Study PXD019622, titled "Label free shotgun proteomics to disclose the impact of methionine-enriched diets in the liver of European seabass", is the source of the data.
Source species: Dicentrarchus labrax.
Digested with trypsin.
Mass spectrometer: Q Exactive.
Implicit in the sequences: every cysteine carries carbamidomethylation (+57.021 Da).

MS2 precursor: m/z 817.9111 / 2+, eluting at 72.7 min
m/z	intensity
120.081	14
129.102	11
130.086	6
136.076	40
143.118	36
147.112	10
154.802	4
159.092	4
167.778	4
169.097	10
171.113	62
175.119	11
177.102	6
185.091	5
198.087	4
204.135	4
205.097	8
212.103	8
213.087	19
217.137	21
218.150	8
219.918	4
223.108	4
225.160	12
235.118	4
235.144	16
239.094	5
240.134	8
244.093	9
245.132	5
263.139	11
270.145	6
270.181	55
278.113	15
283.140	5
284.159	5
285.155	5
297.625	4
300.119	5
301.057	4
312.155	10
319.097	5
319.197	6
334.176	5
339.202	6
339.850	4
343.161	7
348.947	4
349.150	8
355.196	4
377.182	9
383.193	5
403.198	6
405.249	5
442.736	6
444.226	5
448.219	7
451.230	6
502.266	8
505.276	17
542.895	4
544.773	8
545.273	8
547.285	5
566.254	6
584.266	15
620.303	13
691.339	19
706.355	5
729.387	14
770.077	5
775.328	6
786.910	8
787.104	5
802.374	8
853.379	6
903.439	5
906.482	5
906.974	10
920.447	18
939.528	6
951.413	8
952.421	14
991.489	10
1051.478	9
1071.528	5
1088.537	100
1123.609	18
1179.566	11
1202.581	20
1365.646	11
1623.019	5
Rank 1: AVVYNPATQADWTAK - secure
Modified residues: none
Chemical formula: C74H111N19O23
Theoretical neutral mass: 1633.8100 Da
Share of listed intensity explained: 57%
Fragment matches:
129.102	y1-18
130.086	y1-17
136.076	imm Y
143.118	a2
147.112	y1
159.092	imm W
169.097	int PA
171.113	b2
212.103	int NP
218.150	y2
235.144	int VY-28
263.139	int VY
270.145	int PAT
270.181	b3
278.113	int YN
283.140	int NPA
319.197	y3
377.182	int VYN
505.276	y4
544.773	y10^2
545.273	y10^2+i
547.285	b5
584.266	int PATQAD
620.303	y5
691.339	y6
802.374	y7-17
920.447	y8
991.489	y9
1088.537	y10
1202.581	y11
1365.646	y12